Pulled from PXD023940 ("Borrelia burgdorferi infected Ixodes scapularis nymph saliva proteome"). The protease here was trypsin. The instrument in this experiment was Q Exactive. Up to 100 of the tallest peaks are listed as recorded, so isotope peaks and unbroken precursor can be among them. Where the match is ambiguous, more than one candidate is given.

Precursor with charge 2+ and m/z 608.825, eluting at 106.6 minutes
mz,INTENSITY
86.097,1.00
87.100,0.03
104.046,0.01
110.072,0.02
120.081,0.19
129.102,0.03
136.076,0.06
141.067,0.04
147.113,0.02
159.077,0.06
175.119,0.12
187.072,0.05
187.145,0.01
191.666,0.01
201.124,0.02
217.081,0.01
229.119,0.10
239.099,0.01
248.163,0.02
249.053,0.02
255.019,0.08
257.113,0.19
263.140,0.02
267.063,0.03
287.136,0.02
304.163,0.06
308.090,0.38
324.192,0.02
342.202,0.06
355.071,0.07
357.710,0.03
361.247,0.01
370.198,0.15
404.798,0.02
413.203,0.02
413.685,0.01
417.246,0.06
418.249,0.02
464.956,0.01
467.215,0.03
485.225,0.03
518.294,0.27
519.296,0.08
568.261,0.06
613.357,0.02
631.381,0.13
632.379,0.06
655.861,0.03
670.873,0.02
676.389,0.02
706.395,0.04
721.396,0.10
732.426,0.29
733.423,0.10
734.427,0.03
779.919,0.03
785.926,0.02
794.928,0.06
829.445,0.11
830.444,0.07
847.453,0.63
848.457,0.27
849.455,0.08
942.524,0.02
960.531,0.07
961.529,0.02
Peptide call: [Formyl]-DLLDTLTIER
Assignment confidence: fairly high
Molecular formula: C52H89N13O20
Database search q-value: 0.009
Observed mass: 1215.635 Da
Stretches of unproven order: D1-L2
Fragment matches:
  86.097 imm L/I
  87.100 imm L/I 13C
  175.119 y1
  217.081 internal DT
  229.119 a2
  257.113 b2
  287.136 y2-NH3
  304.163 y2
  342.202 a3
  357.710 y6-H2O 2+
  370.198 b3
  417.246 y3
  418.249 y3 13C
  467.215 b4-H2O
  485.225 b4
  518.294 y4
  519.296 y4 13C
  568.261 b5-H2O
  631.381 y5
  632.379 y5 13C
  732.426 y6
  733.423 y6 13C
  734.427 y6 13C2
  829.445 y7-H2O
  830.444 y7-H2O 13C
  847.453 y7
  848.457 y7 13C
  849.455 y7 13C2
  942.524 y8-H2O
  960.531 y8
  961.529 y8 13C